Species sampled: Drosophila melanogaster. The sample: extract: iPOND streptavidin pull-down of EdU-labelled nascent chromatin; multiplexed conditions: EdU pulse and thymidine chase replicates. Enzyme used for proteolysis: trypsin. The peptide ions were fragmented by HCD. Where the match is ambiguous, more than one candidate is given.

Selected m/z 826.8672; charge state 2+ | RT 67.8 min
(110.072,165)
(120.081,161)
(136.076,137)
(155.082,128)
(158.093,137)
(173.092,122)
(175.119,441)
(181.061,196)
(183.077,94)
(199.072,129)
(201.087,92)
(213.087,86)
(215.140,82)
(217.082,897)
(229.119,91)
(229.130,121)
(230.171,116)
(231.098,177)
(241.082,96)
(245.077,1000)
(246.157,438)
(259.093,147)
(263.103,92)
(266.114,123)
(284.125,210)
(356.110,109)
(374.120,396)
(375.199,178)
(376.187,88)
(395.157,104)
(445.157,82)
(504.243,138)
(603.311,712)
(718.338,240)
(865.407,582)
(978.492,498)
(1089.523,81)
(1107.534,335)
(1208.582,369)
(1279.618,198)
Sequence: DEEATEIFDVEEAR (confidence 99%)
Calculated mass: 1651.7213 Da
Matched intensity: 87%
Bonds covered: 12 of 13
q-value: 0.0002
Organism: Drosophila melanogaster
Neutral mass: 1651.720 Da
Stretches of unproven order: D1-E2
Peaks accounted for: 175.119: y1 | 246.157: y2 | 375.199: y3 | 504.243: y4 | 603.311: y5 | 718.338: y6 | 865.407: y7 | 978.492: y8 | 1107.534: y9 | 1208.582: y10 | 1279.618: y11 | 245.077: b2 | 374.120: b3 | 445.157: b4 | 158.093: y1-NH3 | 229.130: y2-NH3 | 1089.523: y9-H2O | 356.110: b3-H2O | 217.082: a2 | 155.082: internal AT-H2O | 173.092: internal AT | 183.077: internal EA-H2O | 201.087: internal EA | 213.087: internal TE-H2O | 229.119: internal VE | 231.098: internal TE | 241.082: internal EE-H2O | 259.093: internal EE | 263.103: internal FD | 376.187: internal IFD | 120.081: imm F